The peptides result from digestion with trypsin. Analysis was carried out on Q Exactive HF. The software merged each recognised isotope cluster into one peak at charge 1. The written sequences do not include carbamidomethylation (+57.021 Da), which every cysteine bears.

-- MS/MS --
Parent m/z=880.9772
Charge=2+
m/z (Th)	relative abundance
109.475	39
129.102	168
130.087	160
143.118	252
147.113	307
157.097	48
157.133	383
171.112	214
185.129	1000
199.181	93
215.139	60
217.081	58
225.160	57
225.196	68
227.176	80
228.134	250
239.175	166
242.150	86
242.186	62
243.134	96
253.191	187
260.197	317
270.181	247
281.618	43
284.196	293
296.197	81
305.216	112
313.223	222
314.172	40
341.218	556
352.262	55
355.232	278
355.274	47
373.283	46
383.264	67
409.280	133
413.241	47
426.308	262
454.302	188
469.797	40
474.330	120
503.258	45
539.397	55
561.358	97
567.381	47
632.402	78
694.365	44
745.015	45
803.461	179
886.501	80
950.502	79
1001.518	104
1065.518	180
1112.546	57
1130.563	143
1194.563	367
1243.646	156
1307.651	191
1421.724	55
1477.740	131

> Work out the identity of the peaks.
129.102: y1-H2O+
130.087: y1-NH3+
143.118: internal AV-CO
147.113: y1+
157.097: internal VG
157.133: a2+
171.112: internal AV
185.129: b2+
199.181: internal LL-CO
215.139: internal TI
227.176: internal LL
228.134: internal AVG
242.186: y2-H2O+
243.134: internal LE
260.197: y2+
270.181: internal VGL
284.196: b3+
313.223: a4+
341.218: b4+
373.283: y3+
383.264: internal VGLL
413.241: internal GLLE
426.308: a5+
454.302: b5+
474.330: y4+
561.358: y5+
567.381: b6+
632.402: y6+
803.461: y8+
886.501: y9-CH4SO+
950.502: y9+
1001.518: y10-CH4SO+
1065.518: y10+
1112.546: b11-NH3+
1130.563: y11-CH4SO+
1194.563: y11+
1243.646: y12-CH4SO+
1307.651: y12+
1477.740: y14+

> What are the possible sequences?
{"IAVGLLEDM[Oxidation]GNASTILK": "near certain, 99%"}